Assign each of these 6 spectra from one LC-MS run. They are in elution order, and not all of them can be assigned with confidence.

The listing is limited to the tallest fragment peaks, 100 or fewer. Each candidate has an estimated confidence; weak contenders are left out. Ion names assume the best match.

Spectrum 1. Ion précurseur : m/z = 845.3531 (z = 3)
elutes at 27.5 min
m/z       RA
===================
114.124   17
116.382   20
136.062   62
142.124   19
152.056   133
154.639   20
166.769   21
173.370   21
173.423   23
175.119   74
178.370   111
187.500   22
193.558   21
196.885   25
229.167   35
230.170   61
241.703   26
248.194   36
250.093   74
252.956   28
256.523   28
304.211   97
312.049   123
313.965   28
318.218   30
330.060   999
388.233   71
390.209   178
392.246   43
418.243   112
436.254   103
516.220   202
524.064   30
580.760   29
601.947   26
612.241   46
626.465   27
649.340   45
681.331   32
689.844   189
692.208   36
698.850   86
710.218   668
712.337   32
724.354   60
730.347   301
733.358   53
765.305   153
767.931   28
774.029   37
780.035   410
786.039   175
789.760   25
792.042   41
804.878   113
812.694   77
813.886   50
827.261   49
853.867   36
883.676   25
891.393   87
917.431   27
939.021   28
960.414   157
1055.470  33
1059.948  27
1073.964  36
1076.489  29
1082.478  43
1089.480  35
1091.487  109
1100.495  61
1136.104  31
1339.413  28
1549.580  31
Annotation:
175.12 y1+
390.21 y3+
730.35 y6+
392.25 b1+
891.39 b5+
712.34 y6-H2O+
689.84 y12-H3PO4++
960.41 b6-H3PO4+
853.87 b12-H3PO4++
812.69 p-H3PO4+++
Candidate sequences:
1. [TMTpro]-SSHC[Carbamidomethyl]DS[Phospho]PPRSQT[Phospho]PQDTNR, probability 0.50
2. [TMTpro]-SS[Phospho]HC[Carbamidomethyl]DSPPRSQT[Phospho]PQDTNR, probability 0.15
3. [TMTpro]-SSHC[Carbamidomethyl]DS[Phospho]PPRS[Phospho]QTPQDTNR, probability 0.15
4. [TMTpro]-SS[Phospho]HC[Carbamidomethyl]DSPPRS[Phospho]QTPQDTNR, probability 0.05
5. another sequence or form, probability 0.15
The peaks do not settle the modification site.
Taxon: Mus musculus | Observed mass: 2533.037 Da

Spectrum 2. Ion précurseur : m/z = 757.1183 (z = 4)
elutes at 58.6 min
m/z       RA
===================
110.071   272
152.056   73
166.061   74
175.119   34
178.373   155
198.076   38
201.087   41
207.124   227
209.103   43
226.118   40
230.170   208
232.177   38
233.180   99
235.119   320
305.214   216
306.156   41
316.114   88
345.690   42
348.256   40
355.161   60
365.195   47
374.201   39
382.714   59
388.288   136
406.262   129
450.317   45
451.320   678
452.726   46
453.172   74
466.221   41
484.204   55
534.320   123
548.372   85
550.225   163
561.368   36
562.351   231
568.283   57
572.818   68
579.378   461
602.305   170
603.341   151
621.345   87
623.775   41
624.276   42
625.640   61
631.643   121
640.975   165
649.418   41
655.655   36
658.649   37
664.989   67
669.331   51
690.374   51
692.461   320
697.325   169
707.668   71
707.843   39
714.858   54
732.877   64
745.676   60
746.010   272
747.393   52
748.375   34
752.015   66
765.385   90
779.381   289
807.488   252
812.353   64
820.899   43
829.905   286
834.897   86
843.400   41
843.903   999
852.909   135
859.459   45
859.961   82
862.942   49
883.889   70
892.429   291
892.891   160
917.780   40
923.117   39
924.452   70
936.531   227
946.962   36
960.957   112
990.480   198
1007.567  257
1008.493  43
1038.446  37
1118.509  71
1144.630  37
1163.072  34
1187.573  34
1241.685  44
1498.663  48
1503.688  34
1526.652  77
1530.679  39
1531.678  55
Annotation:
451.32 y1+
579.38 y2+
692.46 y3+
807.49 y4+
936.53 y5+
1007.57 y6+
1144.63 y7+
572.82 y7++
1241.69 y8+
621.35 y8++
862.94 y12++
1163.07 y18++
406.26 b1+
534.32 b2+
892.89 b13++
561.37 y2-H2O+
562.35 y2-NH3+
603.34 b3-H3PO4+
690.37 b4-H3PO4+
747.39 b5-H3PO4+
990.48 b7-H3PO4+
602.31 b9-H3PO4++
714.86 b11-H3PO4++
779.38 b12-H3PO4++
843.90 b13-H3PO4++
883.89 b13-H2O++
892.43 b14-H3PO4++
960.96 b15-H3PO4++
1118.51 b18-H3PO4++
201.09 int. AE
207.12 int. PH-CO
209.10 int. HA
226.12 int. PQ
235.12 int. PH
306.16 int. PHA
316.11 int. AED
355.16 int. PQE
453.17 int. HAED
484.20 int. PQEE
550.23 int. PHAED
110.07 imm. H
305.21 intact tag
Candidate sequences:
1. [TMTpro]-TQS[Phospho]SGQDGRPQEEPHAEDLQK[TMTpro], probability 0.85
2. [TMTpro]-TQSS[Phospho]GQDGRPQEEPHAEDLQK[TMTpro], probability 0.15
The peaks do not settle the modification site.
Taxon: Mus musculus | Observed mass: 3024.444 Da

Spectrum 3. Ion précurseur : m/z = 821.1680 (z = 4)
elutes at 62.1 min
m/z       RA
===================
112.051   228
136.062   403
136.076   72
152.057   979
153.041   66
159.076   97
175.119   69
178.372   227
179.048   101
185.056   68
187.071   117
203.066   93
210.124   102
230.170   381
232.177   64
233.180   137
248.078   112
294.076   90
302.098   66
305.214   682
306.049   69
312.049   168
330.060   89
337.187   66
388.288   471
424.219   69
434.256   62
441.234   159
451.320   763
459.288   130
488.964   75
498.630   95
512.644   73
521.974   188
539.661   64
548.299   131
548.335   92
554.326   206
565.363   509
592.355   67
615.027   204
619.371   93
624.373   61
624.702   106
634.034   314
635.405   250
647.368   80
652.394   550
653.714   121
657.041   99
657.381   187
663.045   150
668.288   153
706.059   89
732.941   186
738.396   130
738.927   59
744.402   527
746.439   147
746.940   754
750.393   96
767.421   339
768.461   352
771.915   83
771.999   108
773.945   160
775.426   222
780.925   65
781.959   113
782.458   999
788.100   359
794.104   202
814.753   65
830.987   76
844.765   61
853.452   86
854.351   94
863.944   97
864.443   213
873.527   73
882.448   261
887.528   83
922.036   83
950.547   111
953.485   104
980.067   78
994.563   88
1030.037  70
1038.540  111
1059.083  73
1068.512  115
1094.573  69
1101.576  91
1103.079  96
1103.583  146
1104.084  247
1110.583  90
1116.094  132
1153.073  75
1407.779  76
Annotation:
451.32 y1+
565.36 y2+
652.39 y3+
767.42 y4+
882.45 y5+
953.49 y6+
1068.51 y7+
746.94 b8++
782.46 b9++
521.97 b9+++
830.99 b10++
554.33 b10+++
887.53 b11++
548.34 y2-NH3+
750.39 y4-NH3+
864.44 y5-H2O+
773.95 b9-NH3++
922.04 b12-H3PO4++
950.55 b13-H3PO4++
1116.09 b16-H3PO4++
302.10 int. DAD
305.21 intact tag
Candidate sequences:
1. [TMTpro]-K[TMTpro]TARPNSEAPLS[Phospho]GSEDADDSNK[TMTpro], probability 0.98
Taxon: Mus musculus | Observed mass: 3280.643 Da

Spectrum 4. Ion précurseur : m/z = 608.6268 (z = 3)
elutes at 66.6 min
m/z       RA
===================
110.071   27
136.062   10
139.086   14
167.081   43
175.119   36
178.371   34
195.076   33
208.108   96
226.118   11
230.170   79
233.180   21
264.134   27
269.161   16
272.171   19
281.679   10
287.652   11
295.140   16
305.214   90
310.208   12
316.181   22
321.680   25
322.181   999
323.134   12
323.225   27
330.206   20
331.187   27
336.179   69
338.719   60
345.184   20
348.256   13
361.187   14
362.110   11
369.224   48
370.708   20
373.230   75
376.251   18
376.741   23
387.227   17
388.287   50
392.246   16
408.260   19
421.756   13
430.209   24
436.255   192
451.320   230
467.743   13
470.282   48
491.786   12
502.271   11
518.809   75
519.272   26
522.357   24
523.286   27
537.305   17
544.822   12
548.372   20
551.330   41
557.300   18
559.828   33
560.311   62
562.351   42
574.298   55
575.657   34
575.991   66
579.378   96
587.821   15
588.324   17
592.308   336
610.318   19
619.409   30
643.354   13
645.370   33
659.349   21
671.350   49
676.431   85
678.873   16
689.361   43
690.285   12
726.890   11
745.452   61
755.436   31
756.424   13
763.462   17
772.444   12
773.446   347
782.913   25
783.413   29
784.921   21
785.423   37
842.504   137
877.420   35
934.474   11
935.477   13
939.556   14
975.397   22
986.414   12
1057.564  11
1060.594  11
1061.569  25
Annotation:
451.32 y1+
579.38 y2+
676.43 y3+
338.72 y3++
519.27 y6++
436.26 b1+
523.29 b2+
690.29 b3+
562.35 y2-NH3+
281.68 y2-NH3++
330.21 y3-NH3++
745.45 y4-H3PO4+
373.23 y4-H3PO4++
842.50 y5-H3PO4+
421.76 y5-H3PO4++
939.56 y6-H3PO4+
470.28 y6-H3PO4++
518.81 y7-H3PO4++
592.31 b3-H3PO4+
689.36 b4-H3PO4+
408.26 a1+
362.11 int. S[Phospho]PP
305.21 intact tag
Candidate sequences:
1. [TMTpro]-MSS[Phospho]PPPS[Phospho]PQK[TMTpro], probability 0.98
Taxon: Mus musculus | Observed mass: 1822.859 Da

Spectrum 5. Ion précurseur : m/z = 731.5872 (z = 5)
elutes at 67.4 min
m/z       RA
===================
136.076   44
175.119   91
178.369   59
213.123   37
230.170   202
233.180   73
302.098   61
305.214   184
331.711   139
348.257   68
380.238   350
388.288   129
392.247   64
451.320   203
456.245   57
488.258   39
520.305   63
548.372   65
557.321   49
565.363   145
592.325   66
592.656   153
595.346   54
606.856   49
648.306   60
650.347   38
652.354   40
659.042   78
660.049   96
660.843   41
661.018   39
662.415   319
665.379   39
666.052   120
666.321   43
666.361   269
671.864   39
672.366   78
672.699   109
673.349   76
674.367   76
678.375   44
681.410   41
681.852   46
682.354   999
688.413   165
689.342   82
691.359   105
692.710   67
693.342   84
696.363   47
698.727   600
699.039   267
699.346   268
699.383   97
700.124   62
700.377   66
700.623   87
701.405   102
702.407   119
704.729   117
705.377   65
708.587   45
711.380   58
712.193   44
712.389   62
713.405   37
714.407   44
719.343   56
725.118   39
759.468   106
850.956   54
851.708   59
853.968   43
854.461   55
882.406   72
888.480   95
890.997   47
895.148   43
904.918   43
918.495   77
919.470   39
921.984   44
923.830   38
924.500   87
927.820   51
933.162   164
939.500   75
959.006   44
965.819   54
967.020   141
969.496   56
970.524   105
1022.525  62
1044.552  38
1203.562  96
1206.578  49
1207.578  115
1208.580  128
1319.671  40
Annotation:
451.32 y1+
565.36 y2+
662.42 y3+
331.71 y3++
759.47 y4+
380.24 y4++
891.00 y13++
681.41 b6++
853.97 b9++
965.82 b19+++
888.48 b10-H3PO4++
305.21 intact tag
Candidate sequences:
1. [TMTpro]-RPNK[TMTpro]QEESES[Phospho]PVDRPLTENPPNK[TMTpro], probability 0.85
2. another sequence or form, probability 0.15
Taxon: Mus musculus | Observed mass: 3652.900 Da

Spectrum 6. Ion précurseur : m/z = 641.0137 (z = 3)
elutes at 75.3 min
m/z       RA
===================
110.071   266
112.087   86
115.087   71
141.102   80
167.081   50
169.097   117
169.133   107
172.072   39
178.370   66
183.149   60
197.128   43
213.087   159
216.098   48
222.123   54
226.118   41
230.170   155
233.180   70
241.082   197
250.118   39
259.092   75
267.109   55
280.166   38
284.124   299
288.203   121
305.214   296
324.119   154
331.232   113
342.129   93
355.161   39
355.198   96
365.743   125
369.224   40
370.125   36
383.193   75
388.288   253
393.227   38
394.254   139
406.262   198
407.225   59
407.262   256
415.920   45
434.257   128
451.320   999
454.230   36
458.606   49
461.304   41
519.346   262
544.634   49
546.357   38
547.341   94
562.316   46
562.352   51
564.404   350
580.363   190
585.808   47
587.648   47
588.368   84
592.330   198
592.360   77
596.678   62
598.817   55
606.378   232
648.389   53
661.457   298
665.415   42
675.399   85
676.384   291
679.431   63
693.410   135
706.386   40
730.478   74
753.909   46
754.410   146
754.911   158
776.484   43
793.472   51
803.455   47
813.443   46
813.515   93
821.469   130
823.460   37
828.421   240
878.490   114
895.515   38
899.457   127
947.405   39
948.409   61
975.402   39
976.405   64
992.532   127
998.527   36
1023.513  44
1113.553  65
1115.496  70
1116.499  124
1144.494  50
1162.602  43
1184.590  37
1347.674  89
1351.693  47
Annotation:
451.32 y1+
564.40 y2+
661.46 y3+
331.23 y3++
406.26 b1+
519.35 b2+
606.38 b3+
693.41 b4+
821.47 b5+
878.49 b6+
992.53 b7+
730.48 y4-H3PO4+
365.74 y4-H3PO4++
588.37 b3-H2O+
675.40 b4-H2O+
803.46 b5-H2O+
1162.60 b9-H3PO4+
665.42 a4+
793.47 a5+
305.21 intact tag
Candidate sequences:
1. [TMTpro]-TLSSQGNTS[Phospho]PLK[TMTpro], probability 0.98
Taxon: Mus musculus | Observed mass: 1920.019 Da

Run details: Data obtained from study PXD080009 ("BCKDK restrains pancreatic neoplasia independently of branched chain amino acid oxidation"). Source organism: Mus musculus. For digestion, trypsin was used. The instrument was Orbitrap Fusion Lumos, and the fragmentation method was HCD.